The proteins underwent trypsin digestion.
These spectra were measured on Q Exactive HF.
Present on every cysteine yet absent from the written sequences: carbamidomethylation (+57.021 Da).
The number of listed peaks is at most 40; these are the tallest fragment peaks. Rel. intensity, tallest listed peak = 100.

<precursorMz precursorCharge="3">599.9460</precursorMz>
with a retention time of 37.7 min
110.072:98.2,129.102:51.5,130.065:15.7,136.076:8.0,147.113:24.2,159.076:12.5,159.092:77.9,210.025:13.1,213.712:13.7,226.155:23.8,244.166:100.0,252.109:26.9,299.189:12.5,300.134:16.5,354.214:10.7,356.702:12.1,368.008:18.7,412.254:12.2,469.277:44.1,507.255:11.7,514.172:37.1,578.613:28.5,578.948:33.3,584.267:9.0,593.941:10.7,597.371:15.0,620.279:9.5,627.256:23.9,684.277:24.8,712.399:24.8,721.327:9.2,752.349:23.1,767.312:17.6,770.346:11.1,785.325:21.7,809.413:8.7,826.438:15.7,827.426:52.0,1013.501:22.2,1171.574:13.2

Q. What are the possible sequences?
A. HNM(+15.99)DIGTWDN(+0.98)KGPAPK
Confidence: 0.99

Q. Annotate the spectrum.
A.
147.113 y1+
244.166 y2+
412.254 y4+
469.277 y5+
597.371 y6+
299.189 y6++
712.399 y7+
356.702 y7++
827.426 y8+
1013.501 y9+
507.255 y9++
1171.574 y11+
252.109 b2+
514.172 b4+
627.256 b5+
684.277 b6+
785.325 b7+
129.102 y1-H2O+
226.155 y2-H2O+
809.413 y8-H2O+
620.279 b6-CH4SO+
721.327 b7-CH4SO+
767.312 b7-H2O+
578.613 parent-CH4SO+++
593.941 parent-H2O+++
159.076 internal-GT
354.214 internal-KGPA
110.072 imm(H)
159.092 imm(W)
578.948 parent-CH4SO+++ M+1

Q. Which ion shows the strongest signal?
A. The ion y2+ gives the peak at m/z 244.166; it corresponds to the last 2 residues (PK), charge 1+.

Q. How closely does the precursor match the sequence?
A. From the calculated m/z, 599.9457, an error of +0.5 ppm follows.

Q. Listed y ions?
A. y1, y2, y4, y5, y6, y7, y8, y9 and y11.

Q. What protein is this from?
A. YTH domain-containing family protein 1 (Ythdf1, P59326), residues 267 to 282.